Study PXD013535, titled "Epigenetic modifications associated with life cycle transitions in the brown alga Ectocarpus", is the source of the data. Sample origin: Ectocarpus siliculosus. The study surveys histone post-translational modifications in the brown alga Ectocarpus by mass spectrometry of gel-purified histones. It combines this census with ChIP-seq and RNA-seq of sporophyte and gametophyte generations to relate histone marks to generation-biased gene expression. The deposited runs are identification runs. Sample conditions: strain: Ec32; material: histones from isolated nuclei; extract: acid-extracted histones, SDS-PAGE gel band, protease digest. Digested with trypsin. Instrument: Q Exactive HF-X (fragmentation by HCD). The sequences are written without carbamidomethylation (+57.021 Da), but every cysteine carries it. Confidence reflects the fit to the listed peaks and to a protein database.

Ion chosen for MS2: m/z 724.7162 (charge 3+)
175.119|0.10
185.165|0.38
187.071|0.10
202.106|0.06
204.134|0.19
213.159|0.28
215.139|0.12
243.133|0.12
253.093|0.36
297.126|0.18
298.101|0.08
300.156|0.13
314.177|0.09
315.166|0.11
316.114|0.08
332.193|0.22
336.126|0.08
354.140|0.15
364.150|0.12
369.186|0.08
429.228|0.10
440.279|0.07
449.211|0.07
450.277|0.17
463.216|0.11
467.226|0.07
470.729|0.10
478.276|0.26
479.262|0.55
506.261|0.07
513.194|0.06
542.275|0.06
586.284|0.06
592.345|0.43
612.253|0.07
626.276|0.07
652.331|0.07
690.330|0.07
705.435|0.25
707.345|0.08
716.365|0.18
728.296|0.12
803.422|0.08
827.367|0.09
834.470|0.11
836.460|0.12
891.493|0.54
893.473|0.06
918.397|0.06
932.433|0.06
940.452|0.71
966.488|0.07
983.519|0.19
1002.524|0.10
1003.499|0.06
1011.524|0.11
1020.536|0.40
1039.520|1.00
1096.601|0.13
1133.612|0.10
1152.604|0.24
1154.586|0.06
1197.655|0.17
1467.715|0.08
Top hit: VIAGHPSYDVIEGEILFQGK
Probability correct: 0.99
Modifications: none | Chemical formula: C100H154N24O30 | Calculated monoisotopic mass: 2171.1263 Da | Precursor error: +0.2 ppm | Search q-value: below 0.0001 | Protein: Uncharacterized protein ycf16 (ycf16, D1J705) | Position in protein: 53-72 | Observed mass: 2171.127 Da
Peak identities:
204.134 y2
332.193 y3
479.262 y4
592.345 y5
705.435 y6
834.470 y7
891.493 y8
1020.536 y9
1133.612 y10
213.159 b2
478.276 b5
940.452 b9
470.729 b9^2+
1039.520 b10
1152.604 b11
1467.715 b14
315.166 y3-NH3
1002.524 y9-H2O
185.165 a2
1011.524 a10
187.071 internal EG
215.139 internal IE-CO
243.133 internal IE
298.101 internal EGE-H2O
300.156 internal IEG
316.114 internal EGE